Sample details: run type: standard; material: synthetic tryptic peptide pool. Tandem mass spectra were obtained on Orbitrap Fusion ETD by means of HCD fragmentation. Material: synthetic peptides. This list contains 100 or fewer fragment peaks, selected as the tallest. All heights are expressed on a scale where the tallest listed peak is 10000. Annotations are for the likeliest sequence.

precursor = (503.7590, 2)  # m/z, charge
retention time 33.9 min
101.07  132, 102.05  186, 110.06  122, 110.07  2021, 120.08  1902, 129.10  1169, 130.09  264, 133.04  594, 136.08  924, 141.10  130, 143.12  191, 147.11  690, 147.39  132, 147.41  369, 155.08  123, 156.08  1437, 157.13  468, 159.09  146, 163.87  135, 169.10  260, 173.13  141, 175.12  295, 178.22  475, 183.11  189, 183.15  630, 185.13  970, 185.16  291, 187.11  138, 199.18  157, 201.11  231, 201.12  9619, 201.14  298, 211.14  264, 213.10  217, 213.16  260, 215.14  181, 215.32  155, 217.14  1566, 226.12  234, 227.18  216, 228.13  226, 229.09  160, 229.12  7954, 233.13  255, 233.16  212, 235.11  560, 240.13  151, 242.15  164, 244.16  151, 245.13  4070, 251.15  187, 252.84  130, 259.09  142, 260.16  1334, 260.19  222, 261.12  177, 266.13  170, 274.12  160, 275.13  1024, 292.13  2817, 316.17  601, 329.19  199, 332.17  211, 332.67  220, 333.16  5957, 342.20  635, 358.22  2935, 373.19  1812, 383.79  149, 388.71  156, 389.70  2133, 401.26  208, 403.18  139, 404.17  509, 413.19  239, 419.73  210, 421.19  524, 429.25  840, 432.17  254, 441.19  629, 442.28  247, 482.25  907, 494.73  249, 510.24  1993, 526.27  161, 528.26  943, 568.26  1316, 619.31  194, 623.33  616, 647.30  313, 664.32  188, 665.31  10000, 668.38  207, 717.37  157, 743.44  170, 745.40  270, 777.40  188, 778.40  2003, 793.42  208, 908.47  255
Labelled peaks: 156.08 = y1+, 421.19 = y3+, 568.26 = y4+, 665.31 = y5+, 333.16 = y5++, 778.40 = y6+, 389.70 = y6++, 229.12 = b2+, 342.20 = b3+, 275.13 = y2-H2O+, 403.18 = y3-H2O+, 404.17 = y3-NH3+, 201.12 = a2+, 183.15 = int. LP-CO, 199.18 = int. IL-CO, 211.14 = int. LP, 217.14 = int. PF-CO, 227.18 = int. IL, 245.13 = int. PF, 266.13 = int. QH, 358.22 = int. LPF, 373.19 = int. PFQ, 413.19 = int. FQH, 510.24 = int. PFQH, 101.07 = imm. Q, 110.07 = imm. H, 120.08 = imm. F
Plausible peptides:
1) DILPFQHH: confident
PTMs: none
Elemental formula: C47H67N13O12
Calculated monoisotopic mass: 1005.5032 Da
Matched intensity: 70%
Bonds covered: 5 of 7
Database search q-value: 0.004
Measured neutral mass: 1005.503 Da
Specificity: one end was not made by the enzyme